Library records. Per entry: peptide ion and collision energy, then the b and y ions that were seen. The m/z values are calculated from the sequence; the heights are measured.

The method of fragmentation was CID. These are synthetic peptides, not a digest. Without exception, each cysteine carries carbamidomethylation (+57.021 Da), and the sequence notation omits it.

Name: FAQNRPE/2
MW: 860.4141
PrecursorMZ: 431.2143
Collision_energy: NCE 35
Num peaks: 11
219.1128 47 b2
245.1132 36 y2
322.1616 62 y5++
347.1714 20 b3
357.6801 16 y6++
401.2143 14 y3
461.2143 6 b4
515.2573 73 y4
617.3154 28 b5
643.3158 100 y5
714.3529 14 y6

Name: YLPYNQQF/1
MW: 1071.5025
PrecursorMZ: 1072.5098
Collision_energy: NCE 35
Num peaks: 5
536.2463 2 y4
651.3137 2 b5
779.3723 13 b6
796.3624 100 y6
907.4308 9 b7

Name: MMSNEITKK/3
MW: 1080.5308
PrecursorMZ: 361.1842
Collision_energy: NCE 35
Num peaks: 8
245.1734 4 y4++
263.0883 7 b2
350.1203 5 b3
376.2554 10 y3
410.2322 71 y7++
475.7524 100 y8++
489.3395 3 y4
593.2058 5 b5

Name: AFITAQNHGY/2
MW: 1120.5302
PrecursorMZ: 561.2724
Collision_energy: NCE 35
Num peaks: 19
219.1128 31 b2
239.1026 2 y2
332.1969 18 b3
376.1616 3 y3
395.6776 1 y7++
433.2445 17 b4
452.2196 64 y8++
470.7354 2 b9++
490.2045 15 y4
504.2816 12 b5
525.7538 6 y9++
618.2631 28 y5
632.3402 7 b6
689.3002 42 y6
746.3832 1 b7
790.3478 100 y7
883.4421 3 b8
903.4319 46 y8
940.4636 2 b9

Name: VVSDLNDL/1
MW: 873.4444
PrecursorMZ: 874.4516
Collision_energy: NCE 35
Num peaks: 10
286.1761 1 b3
361.1718 5 y3
401.2031 4 b4
474.2558 10 y4
514.2871 31 b5
589.2828 10 y5
628.3301 43 b6
676.3148 57 y6
743.3570 100 b7
775.3832 2 y7

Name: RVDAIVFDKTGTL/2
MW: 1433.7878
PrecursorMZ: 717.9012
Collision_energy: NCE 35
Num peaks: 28
256.1768 2 b2
327.7003 5 b6++
371.2037 32 b3
391.2187 5 y4
401.2345 4 b7++
440.7424 29 y8++
442.2408 16 b4
458.7480 20 b8++
497.2844 14 y9++
519.3137 25 y5
522.7955 4 b9++
532.8030 7 y10++
555.3250 54 b5
573.3193 36 b10++
601.8300 32 b11++
634.3406 23 y6
639.8506 4 y12++
652.3539 16 b12++
654.3933 100 b6
781.4091 20 y7
801.4617 61 b7
880.4775 12 y8
916.4887 80 b8
993.5615 2 y9
1044.5836 45 b9
1064.5986 20 y10
1202.6528 2 b11
1278.6940 2 y12

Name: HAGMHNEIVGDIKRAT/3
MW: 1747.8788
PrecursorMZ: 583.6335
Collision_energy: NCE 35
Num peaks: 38
209.1033 12 b2
266.1248 1 b3
267.6157 2 b5++
294.6950 11 y5++
324.6372 16 b6++
347.2037 4 y3
352.2085 2 y6++
380.7192 11 y7++
389.1585 83 b7++
397.1653 6 b4
430.2534 10 y8++
445.7005 43 b8++
475.2987 15 y4
486.7955 11 y9++
495.2347 25 b9++
523.7454 11 b10++
534.2242 22 b5
551.3168 9 y10++
588.3828 10 y5
608.3383 8 y11++
637.8010 5 b12++
648.2671 4 b6
676.8677 16 y12++
701.8484 3 b13++
703.4097 11 y6
742.3879 13 y13++
760.4312 52 y7
770.8987 100 y14++
777.3097 11 b7
806.4172 48 y15++
815.4175 17 b15++
859.4996 45 y8
890.3937 9 b8
972.5837 9 y9
989.4622 4 b9
1046.4836 2 b10
1101.6262 2 y10
1161.5106 3 b11

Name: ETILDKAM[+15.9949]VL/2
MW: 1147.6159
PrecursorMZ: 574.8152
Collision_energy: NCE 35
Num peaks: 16
231.0975 35 b2
344.1816 10 b3
378.2057 7 y3
386.2160 1 b7++
403.2280 2 y7++
449.2428 7 y4
457.2657 12 b4
459.7337 27 b8++
509.2679 100 b9++
510.2939 5 y9++
692.3647 53 y6
700.3876 3 b6
771.4247 3 b7
805.4488 40 y7
918.4601 48 b8
1017.5285 9 b9

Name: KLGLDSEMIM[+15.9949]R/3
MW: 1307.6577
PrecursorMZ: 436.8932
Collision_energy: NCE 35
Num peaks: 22
175.1190 24 y1
218.1228 18 y3++
242.1863 9 b2
283.6431 97 y4++
299.2078 9 b3
307.6790 6 b6++
322.1544 53 y2
348.1644 6 y5++
372.2003 74 b7++
391.6804 24 y6++
412.2918 15 b4
449.1939 9 y7++
494.2626 26 b9++
527.3188 26 b5
534.2466 12 y9++
566.2789 100 y4
567.7803 32 b10++
590.7887 6 y10++
614.3508 15 b6
695.3215 3 y5
743.3934 59 b7
874.4339 15 b8

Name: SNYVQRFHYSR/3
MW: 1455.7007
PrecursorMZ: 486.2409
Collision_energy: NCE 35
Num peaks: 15
202.0822 10 b2
262.1510 1 y2
281.6403 1 y4++
365.1456 7 b3
425.2143 10 y3
433.2250 8 y6++
448.2247 23 b7++
464.2140 2 b4
497.2543 31 y7++
516.7542 4 b8++
546.7885 51 y8++
562.2732 3 y4
628.3202 100 y9++
685.3416 6 y10++
709.3416 2 y5

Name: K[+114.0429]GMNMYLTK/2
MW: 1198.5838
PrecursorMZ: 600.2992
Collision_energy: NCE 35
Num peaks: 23
248.1605 69 y2
262.6576 2 y4++
273.1287 2 b4++
300.1666 26 b2
328.1778 2 y5++
361.2445 63 y3
385.1993 2 y6++
420.1806 3 b6++
431.2071 57 b3
450.7195 2 y7++
476.7226 7 b7++
479.2303 18 y8++
524.3079 78 y4
527.2465 18 b8++
545.2501 29 b4
655.3484 45 y5
676.2905 44 b5
769.3913 92 y6
839.3539 59 b6
900.4318 94 y7
952.4379 100 b7
957.4532 84 y8
1053.4856 61 b8